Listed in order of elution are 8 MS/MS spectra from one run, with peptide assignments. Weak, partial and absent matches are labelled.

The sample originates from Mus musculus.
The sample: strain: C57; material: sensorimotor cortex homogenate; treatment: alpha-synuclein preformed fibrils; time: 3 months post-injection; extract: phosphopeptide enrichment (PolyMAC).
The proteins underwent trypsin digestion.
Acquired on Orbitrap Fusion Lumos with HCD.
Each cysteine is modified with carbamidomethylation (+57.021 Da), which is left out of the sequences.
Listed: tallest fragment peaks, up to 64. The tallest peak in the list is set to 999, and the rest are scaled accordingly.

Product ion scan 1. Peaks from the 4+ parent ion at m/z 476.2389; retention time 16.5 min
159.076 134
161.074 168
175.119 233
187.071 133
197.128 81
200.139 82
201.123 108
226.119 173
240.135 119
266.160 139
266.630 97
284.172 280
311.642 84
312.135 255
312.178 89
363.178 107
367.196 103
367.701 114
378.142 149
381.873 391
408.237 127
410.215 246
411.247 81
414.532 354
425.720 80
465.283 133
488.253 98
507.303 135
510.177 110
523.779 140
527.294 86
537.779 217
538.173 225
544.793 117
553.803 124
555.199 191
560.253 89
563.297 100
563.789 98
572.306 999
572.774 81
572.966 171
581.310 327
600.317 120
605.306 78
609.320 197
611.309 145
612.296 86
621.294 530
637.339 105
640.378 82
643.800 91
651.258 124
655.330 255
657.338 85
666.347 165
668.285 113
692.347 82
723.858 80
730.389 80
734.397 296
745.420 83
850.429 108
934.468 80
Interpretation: QEHCIQLESHLKDHK (good)
Peak annotations: 284.172: y2 | 538.173: b4-NH3 | 609.320: y10-NH3(2+) | 555.199: b4 | 378.142: b3-NH3 | 266.160: y2-H2O | 651.258: b5-NH3 | 553.803: y9(2+) | 544.793: y9-H2O(2+) | 668.285: b5 | 488.253: y8-H2O(2+) | 312.178: y5-NH3(2+) | 527.294: y4 | 640.378: y5

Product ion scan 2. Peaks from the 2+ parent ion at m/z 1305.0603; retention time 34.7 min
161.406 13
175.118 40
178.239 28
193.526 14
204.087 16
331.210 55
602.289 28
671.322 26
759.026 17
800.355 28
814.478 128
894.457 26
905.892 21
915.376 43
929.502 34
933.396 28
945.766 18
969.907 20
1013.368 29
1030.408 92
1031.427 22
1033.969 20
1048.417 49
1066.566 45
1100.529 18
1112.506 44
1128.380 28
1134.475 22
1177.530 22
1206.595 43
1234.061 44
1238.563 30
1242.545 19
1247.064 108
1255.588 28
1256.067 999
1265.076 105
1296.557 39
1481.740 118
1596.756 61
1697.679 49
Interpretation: TGESARS[Phospho]EDDAASGEHDIQIEGVR (good)
Peak annotations: 1256.067: p-H3PO4(2+) | 814.478: y7 | 1481.740: y14 | 1030.408: b10-H3PO4 | 1596.756: y15 | 331.210: y3 | 1697.679: b17-H3PO4 | 1066.566: y9 | 1112.506: y21-H3PO4(2+) | 915.376: b9-H3PO4 | 175.118: y1 | 1296.557: p-NH3(2+) | 929.502: y8 | 1013.368: b9 | 1128.380: b10 | 602.289: b6 | 800.355: b8-H3PO4 | 969.907: b19-H3PO4(2+)

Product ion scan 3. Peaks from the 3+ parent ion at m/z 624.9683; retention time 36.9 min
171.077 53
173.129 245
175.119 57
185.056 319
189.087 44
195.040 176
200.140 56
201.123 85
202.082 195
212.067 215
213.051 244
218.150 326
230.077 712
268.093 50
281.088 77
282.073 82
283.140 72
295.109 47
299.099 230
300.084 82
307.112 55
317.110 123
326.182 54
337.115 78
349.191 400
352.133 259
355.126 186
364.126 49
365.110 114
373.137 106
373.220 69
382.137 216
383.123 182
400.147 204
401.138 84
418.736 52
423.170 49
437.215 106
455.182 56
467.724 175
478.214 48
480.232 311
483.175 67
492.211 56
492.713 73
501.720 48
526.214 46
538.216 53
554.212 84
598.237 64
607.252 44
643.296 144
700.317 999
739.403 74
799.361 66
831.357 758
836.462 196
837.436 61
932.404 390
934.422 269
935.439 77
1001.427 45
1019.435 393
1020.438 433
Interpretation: SIGSASPGPGQPPLSS[Phospho]PTR (fair); SIGSASPGPGQPPLS[Phospho]SPTR (speculative)
These differ only in where the modification sits.
Peak annotations (best match): 173.129: a2 | 836.462: y8-H3PO4 | 467.724: y8(2+) | 201.123: b2 | 739.403: y7-H3PO4 | 373.220: y3 | 175.119: y1 | 418.736: y8-H3PO4(2+)
Likely interfering peptide: DNSTMGYMMAK/2 at m/z 624.76, with 218.150: y2 | 230.077: b2 | 317.110: b3 | 349.191: y3 | 480.232: y4 | 643.296: y5 | 700.317: y6 | 831.357: y7 | 932.404: y8 | 1019.435: y9

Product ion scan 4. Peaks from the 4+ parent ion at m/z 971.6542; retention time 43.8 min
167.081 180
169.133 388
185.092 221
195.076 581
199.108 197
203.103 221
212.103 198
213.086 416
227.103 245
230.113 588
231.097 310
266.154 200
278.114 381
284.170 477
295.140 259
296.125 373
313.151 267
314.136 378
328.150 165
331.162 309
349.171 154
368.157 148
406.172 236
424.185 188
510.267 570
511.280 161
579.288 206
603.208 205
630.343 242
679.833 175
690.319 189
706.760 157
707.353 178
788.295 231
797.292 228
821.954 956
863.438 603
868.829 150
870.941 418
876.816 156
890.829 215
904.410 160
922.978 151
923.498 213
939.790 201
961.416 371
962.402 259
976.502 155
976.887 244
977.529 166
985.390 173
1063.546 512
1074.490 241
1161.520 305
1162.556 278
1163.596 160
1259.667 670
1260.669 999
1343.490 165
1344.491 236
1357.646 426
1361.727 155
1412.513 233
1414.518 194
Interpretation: ETTQPETCDGHGCETVS[Phospho]PSNSATPVSLGVQS[Phospho]PEHK (tentative); ETTQPETCDGHGCET[Phospho]VSPSNSATPVSLGVQS[Phospho]PEHK (speculative); ETTQPETCDGHGCETVSPS[Phospho]NSATPVSLGVQS[Phospho]PEHK (speculative); ETTQPETCDGHGCETVSPSNSAT[Phospho]PVSLGVQS[Phospho]PEHK (speculative)
These differ only in where the modification sits.
Peak annotations (best match): 1260.669: y12-H3PO4 13C | 1259.667: y12-H3PO4 | 863.438: y8-H3PO4 | 510.267: y4 | 1063.546: y10-H3PO4 | 284.170: y2 | 1357.646: y12 | 213.086: b2-H2O | 314.136: b3-H2O | 961.416: y8 | 231.097: b2 | 331.162: int. TTQ | 1161.520: y10 | 313.151: int. TTQ-H2O | 630.343: y12-H3PO4(2+) | 1074.490: y9 | 788.295: y6-NH3 | 203.103: a2 | 579.288: y5-H3PO4 | 603.208: int. PETCD | 707.353: y6-H3PO4 | 328.150: int. PET | 904.410: y7 | 976.502: y9-H3PO4

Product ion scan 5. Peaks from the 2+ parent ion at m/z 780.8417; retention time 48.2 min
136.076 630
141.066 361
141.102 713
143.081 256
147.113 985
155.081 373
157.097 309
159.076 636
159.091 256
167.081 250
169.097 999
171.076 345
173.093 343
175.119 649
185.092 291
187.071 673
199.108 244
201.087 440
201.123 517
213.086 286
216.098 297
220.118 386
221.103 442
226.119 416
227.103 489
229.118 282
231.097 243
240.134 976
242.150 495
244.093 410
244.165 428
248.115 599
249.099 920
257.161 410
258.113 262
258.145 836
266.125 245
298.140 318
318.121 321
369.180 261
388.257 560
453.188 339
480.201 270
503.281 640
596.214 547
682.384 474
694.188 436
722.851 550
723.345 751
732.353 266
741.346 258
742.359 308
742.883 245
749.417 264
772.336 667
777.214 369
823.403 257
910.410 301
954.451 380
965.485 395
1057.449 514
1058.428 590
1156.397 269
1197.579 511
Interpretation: QHS[Phospho]YDTFVDLQK (good)
Peak annotations: 147.113: y1 | 249.099: b2-NH3 | 258.145: y2-NH3 | 772.336: p-NH3(2+) | 503.281: y4 | 136.076: Imm-Y | 248.115: b2-H2O | 388.257: y3 | 1197.579: y10-H3PO4 | 694.188: b5-NH3 | 257.161: y2-H2O | 965.485: y8 | 1156.397: b9-NH3 | 749.417: y6 | 266.125: b2

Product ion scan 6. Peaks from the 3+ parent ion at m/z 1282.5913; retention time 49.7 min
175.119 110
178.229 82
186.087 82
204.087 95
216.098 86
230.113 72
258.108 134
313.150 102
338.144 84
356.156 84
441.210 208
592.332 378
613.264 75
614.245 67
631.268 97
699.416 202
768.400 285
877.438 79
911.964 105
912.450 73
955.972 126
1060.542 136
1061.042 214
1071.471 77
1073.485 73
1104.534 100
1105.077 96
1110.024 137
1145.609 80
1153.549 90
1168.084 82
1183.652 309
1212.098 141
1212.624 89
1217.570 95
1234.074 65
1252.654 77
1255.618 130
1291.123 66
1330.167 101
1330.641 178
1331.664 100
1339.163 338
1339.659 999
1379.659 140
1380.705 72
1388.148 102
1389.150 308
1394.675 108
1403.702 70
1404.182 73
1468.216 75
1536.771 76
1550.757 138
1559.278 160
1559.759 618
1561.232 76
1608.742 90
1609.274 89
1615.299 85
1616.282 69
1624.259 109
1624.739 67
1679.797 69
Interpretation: ANSTQEPSQQPASSGASPLSASEGPES[Phospho]PGSSRPSVAGLR (good)
Peak annotations: 1339.659: y29-H3PO4(2+) 13C | 592.332: y12(2+) | 1339.163: y29-H3PO4(2+) | 1183.652: y12 | 768.400: y16-H3PO4(2+) | 1061.042: y22-H3PO4(2+) 13C | 441.210: int. PSQQ | 699.416: y7 | 1060.542: y22-H3PO4(2+) | 175.119: y1 | 1388.148: y29(2+) | 313.150: int. PSQ | 631.268: b6 | 216.098: int. SGA | 356.156: b4-H2O | 1168.084: y25-H3PO4(2+) | 186.087: b2 | 1071.471: b10 | 614.245: b6-NH3

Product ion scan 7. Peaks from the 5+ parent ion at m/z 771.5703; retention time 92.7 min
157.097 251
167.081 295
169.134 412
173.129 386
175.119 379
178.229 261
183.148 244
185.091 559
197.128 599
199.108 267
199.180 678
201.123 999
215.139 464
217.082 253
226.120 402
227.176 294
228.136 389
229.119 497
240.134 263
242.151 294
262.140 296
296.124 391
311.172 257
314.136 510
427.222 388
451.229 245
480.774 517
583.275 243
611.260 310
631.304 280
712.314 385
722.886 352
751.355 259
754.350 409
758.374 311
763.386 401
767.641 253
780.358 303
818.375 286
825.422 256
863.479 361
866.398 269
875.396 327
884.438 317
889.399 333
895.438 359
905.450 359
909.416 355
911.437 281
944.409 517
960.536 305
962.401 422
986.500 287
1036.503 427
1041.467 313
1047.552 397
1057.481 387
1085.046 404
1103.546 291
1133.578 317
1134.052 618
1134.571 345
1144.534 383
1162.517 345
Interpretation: AEHICTYSLSPSELPVASVEKDS[Phospho]PESPFEVIIDK (tentative); AEHICTYSLSPSELPVAS[Phospho]VEKDSPESPFEVIIDK (speculative); AEHICTYSLSPS[Phospho]ELPVASVEKDSPESPFEVIIDK (speculative); AEHICTYSLSPSELPVASVEKDSPES[Phospho]PFEVIIDK (speculative)
These differ only in where the modification sits.
Peak annotations (best match): 480.774: y8(2+) | 944.409: b8-H2O | 314.136: int. PSE | 962.401: b8 | 226.120: b4(2+) | 1047.552: y9 | 296.124: int. PSE-H2O | 1057.481: b9-H2O | 712.314: b6 | 863.479: y7 | 1162.517: b10 | 611.260: b5 | 960.536: y8 | 262.140: y2 | 986.500: y18-H3PO4(2+) | 451.229: b4

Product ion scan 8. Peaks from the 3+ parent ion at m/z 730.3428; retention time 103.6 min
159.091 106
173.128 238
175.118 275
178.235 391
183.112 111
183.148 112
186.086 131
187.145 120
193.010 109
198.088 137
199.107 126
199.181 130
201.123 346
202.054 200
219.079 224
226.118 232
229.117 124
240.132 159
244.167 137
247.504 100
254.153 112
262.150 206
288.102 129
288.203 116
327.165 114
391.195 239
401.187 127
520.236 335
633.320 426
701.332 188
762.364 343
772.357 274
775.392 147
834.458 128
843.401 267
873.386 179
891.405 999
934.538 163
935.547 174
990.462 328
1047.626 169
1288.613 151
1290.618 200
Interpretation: AM[Oxidation]SIASILT[Phospho]NTVEELEESR (tentative); AM[Oxidation]S[Phospho]IASILTNTVEELEESR (speculative); AM[Oxidation]SIAS[Phospho]ILTNTVEELEESR (speculative); AM[Oxidation]SIASILTNT[Phospho]VEELEESR (speculative)
These differ only in where the modification sits.
Peak annotations (best match): 891.405: y7 | 633.320: y5 | 201.123: int. SI | 762.364: y6 | 520.236: y4 | 990.462: y8 | 175.118: y1 | 391.195: y3 | 173.128: int. SI-CO | 219.079: b2 | 262.150: y2 | 873.386: y7-H2O | 1288.613: y11-H3PO4 | 288.102: b3-H2O | 401.187: b4-H2O | 229.117: int. VE | 183.112: int. SI-H2O